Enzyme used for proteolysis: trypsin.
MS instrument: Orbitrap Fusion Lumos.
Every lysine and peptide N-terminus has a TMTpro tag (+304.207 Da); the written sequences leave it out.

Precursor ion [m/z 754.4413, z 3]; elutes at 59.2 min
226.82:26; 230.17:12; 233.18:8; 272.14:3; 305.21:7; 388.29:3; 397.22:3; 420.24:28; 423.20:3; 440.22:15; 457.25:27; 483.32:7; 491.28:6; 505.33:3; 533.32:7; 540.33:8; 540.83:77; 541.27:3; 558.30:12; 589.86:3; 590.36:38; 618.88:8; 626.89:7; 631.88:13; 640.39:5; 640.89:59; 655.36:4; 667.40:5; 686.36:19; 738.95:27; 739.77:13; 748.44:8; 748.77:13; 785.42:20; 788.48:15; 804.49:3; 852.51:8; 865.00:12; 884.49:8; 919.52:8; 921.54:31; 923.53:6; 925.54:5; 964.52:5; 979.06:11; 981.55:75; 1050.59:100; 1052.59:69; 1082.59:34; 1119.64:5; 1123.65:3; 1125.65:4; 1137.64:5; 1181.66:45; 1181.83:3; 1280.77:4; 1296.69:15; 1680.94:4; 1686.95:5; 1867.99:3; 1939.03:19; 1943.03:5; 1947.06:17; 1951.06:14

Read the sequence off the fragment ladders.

The neutral mass calculated from the precursor m/z 754.4413 and charge 3+ is 2260.302 Da.

y series, read from the C-terminus, beginning at water plus a proton (19.018):
y 457.25: +438.23 = a gap (residues unknown)
y 558.30: +101.05 = T
y 686.36: +128.06 = Q
y 785.42: +99.06 = V
y 884.49: +99.07 = V
y 981.55: +97.06 = P
y 1082.59: +101.04 = T
y 1181.66: +99.07 = V
y 1296.69: +115.03 = D
From the final y ion to the full peptide (MH+): 964.62 = a gap (residues unknown)

We read the b series from the N-terminus, starting from a proton (1.007):
b1 420.24: +419.23 = D with the terminal +304.21
b2 533.32: +113.08 = L/I
b 1280.77: +747.45 = a gap (residues unknown)

The complement of y 1296.69 lies 432.31 from b 533.32: K(+304.21)

From these steps alone: DLKDVTPVVQT[438.23]. L stands for leucine or isoleucine, which have the same mass.

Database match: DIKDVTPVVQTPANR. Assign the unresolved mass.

438.23 = PANR (calculated 438.234)
Total: 2260.304 Da calculated, 2260.302 Da from the precursor.

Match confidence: 0.99
Identified fragments: {"272.14": "y2-NH3", "305.21": "cleaved tag", "420.24": "b1", "440.22": "y4-NH3", "457.25": "y4", "483.32": "b3^2", "491.28": "y9^2", "505.33": "a2", "533.32": "b2", "540.83": "b4^2", "541.27": "y5-NH3", "558.30": "y5", "590.36": "b5^2", "631.88": "b6-H2O^2", "640.89": "b6^2", "686.36": "y6", "738.95": "b8^2", "748.44": "parent-H2O^3", "748.77": "parent-NH3^3", "785.42": "y7", "788.48": "b9^2", "852.51": "b10^2", "865.00": "y13^2", "884.49": "y8", "921.54": "y14^2", "964.52": "y9-NH3", "981.55": "y9", "1082.59": "y10", "1181.66": "y11", "1280.77": "b6", "1296.69": "y12"}